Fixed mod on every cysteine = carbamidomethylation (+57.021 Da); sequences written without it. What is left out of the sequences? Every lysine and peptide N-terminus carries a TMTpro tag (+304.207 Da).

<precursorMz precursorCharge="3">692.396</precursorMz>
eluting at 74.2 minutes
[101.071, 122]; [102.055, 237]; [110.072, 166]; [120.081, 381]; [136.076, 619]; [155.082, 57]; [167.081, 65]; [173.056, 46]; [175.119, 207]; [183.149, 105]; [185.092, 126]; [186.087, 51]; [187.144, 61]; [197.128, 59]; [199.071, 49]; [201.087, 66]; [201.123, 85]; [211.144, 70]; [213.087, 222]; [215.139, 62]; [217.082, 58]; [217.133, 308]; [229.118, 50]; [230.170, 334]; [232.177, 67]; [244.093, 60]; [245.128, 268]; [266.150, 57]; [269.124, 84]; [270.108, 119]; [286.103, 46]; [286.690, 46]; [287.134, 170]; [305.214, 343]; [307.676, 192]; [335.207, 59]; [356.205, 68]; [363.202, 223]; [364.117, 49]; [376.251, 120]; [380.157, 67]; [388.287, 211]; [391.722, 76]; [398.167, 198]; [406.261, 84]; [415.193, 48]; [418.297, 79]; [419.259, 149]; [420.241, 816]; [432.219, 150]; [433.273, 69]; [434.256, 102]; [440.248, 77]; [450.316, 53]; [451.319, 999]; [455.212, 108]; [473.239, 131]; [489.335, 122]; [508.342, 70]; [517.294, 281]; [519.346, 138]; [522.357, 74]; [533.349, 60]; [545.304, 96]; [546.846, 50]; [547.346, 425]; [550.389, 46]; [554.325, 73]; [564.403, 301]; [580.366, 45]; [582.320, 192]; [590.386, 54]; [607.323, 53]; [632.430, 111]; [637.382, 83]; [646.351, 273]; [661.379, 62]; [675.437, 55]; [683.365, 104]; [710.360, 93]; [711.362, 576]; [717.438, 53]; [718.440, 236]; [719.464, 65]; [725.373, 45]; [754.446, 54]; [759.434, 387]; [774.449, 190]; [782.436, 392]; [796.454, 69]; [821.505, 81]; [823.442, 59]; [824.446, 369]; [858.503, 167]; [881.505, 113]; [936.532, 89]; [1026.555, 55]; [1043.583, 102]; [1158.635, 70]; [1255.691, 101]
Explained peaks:
102.06	imm E
120.08	imm F
244.09	internal DGA
266.15	internal PPA
305.21	intact tag
363.20	internal PPPA
420.24	b1
451.32	y1
473.24	internal PFID
517.29	b2
564.40	y2
607.32	internal PPPAPF
675.44	y3-H2O
754.45	a5
782.44	b5
821.51	y5
936.53	y6
1026.56	b7
What it could be:
* DPPPAPFIDGAELK - secure
Theoretical neutral mass: 2074.1596 Da; Intensity explained: 30%; Backbone bonds with an ion: 8 of 13; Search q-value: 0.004; Measured neutral mass: 2074.166 Da; Cleavage: one end was not made by the enzyme

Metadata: Sample from Arabidopsis thaliana. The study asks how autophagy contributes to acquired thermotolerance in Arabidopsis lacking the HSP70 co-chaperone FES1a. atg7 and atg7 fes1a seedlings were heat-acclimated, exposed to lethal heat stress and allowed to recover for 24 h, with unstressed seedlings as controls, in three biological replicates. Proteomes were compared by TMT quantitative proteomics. The enzyme used for digestion was trypsin. The spectra come from Q Exactive HF, and fragmentation was by HCD.